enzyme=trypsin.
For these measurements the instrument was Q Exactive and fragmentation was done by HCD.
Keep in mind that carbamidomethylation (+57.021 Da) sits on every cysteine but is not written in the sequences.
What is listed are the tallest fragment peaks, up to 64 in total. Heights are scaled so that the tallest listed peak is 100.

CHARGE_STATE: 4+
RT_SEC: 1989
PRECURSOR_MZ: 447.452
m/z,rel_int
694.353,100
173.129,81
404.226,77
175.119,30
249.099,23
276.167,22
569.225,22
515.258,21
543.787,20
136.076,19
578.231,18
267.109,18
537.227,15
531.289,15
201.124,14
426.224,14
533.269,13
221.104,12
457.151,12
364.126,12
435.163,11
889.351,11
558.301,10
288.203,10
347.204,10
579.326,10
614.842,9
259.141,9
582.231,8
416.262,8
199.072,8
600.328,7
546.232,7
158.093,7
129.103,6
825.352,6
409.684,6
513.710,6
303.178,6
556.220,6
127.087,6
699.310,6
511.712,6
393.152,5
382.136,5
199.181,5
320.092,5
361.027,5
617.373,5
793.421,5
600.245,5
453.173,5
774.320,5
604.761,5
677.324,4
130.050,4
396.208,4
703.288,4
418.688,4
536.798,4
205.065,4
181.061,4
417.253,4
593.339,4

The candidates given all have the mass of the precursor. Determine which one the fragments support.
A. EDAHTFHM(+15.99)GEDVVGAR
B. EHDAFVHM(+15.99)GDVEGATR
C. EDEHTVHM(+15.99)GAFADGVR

B, namely EHDAFVHM(+15.99)GDVEGATR. Compare the matched b and y ions: 3 for A, 12 for B and 2 for C.

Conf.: very high, 99%
Identified fragments: y1-NH3 at 158.093, y1 at 175.119, int M(+15.99)G at 205.065, b2-H2O at 249.099, y2-NH3 at 259.141, b2 at 267.109, y2 at 276.167, int M(+15.99)GD at 320.092, y3 at 347.204, b3-H2O at 364.126, b3 at 382.136, y4 at 404.226, b7-H2O++ at 409.684, b7++ at 418.688, b4-H2O at 435.163, b4 at 453.173, int HM(+15.99)GD at 457.151, b9-H2O++ at 511.712, y5-H2O at 515.258, y5 at 533.269, b10-H2O++ at 569.225, b10++ at 578.231, b5-H2O at 582.231, b5 at 600.245, b6 at 699.310